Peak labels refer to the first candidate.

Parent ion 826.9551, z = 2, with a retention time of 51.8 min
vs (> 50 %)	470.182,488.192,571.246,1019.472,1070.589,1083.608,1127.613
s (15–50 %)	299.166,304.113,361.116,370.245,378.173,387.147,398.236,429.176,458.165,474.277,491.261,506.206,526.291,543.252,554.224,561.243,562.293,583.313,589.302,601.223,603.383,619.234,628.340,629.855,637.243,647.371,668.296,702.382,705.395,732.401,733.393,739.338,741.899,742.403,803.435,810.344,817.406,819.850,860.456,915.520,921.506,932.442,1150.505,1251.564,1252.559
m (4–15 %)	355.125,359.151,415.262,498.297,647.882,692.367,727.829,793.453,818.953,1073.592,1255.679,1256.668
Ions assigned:
m/z 1127.613: y12+
m/z 1070.589: y11+
m/z 860.456: y9+
m/z 732.401: y7+
m/z 742.403: y16++ iso1
m/z 741.899: y16++
m/z 562.293: y5+
m/z 398.236: b5+
m/z 526.291: b6+
m/z 628.340: y13++
m/z 583.313: b7+
m/z 733.393: y16-NH3++
m/z 803.435: y8+
m/z 491.261: y4+
m/z 921.506: b11+
m/z 299.166: internal LGAG
m/z 378.173: y3+
m/z 793.453: b9+
m/z 1255.679: y13+
m/z 498.297: a6+
m/z 1073.592: b13-H2O+
m/z 692.367: y15++
Ranked matches:
* GIVGAQGPLGAGIALAC[+57.0215]K, firm, 99%
PTMs: carbamidomethylation on C17
Elemental formula: C72H125N21O21S
Monoisotopic mass: 1651.9080 Da
Cleavages seen: 11 of 17
Termini: one end was not made by the enzyme
Order not shown by the fragments: G1-I2, G4-A5, P8-L9, G12-I13, A16-K18

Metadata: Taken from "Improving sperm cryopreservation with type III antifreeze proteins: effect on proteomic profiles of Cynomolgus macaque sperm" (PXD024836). Washed sperm were sonicated in lysis buffer, and protein was quantified by BCA and digested with trypsin. Peptides were separated on a 25 cm C18 column with a nanoElute UHPLC and analysed label-free on a timsTOF Pro in PASEF mode. Cleavage enzyme: trypsin. Acquisition instrument: timsTOF Pro.